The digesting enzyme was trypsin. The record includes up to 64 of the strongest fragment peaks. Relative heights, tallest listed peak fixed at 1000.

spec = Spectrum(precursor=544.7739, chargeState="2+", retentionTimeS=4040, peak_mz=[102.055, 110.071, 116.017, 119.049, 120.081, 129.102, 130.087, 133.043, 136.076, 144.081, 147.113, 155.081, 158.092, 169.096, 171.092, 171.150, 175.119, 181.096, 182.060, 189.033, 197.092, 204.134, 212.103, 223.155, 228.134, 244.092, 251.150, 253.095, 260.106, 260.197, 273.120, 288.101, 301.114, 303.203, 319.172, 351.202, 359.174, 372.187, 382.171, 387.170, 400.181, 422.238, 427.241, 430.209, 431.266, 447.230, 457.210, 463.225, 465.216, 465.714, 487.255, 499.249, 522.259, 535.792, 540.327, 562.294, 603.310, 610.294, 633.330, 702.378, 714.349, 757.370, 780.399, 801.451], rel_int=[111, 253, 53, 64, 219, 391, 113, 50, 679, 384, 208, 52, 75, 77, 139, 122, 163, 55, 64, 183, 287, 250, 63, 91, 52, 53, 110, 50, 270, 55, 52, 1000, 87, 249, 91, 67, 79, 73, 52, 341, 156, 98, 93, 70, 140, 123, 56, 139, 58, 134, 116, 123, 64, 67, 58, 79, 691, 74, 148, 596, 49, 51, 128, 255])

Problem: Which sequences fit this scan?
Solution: [Formyl]-C[Carbamidomethyl]VVVGDGAVGK (0.90)

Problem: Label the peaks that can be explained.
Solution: 147.113 y1 +K; 204.134 y2 +G; 303.203 y3 +V; 431.266 y5 +GA; 603.310 y7 +GD; 702.378 y8 +V; 801.451 y9 +V; 189.033 b1 +[Formyl]-C[Carbamidomethyl]; 288.101 b2 +V; 387.170 b3 +V; 129.102 y1-H2O; 130.087 y1-NH3; 260.106 a2; 359.174 a3; 228.134 internal-GAV; 244.092 internal-DGA; 301.114 internal-GDGA; 133.043 Imm-C(cam)

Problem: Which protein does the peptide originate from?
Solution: Cell division control protein 42 homolog (Cdc42, P60766), residues 6 to 16 (other genes whose proteins hold it: 6).

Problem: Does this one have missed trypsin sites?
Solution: Missed sites: 0.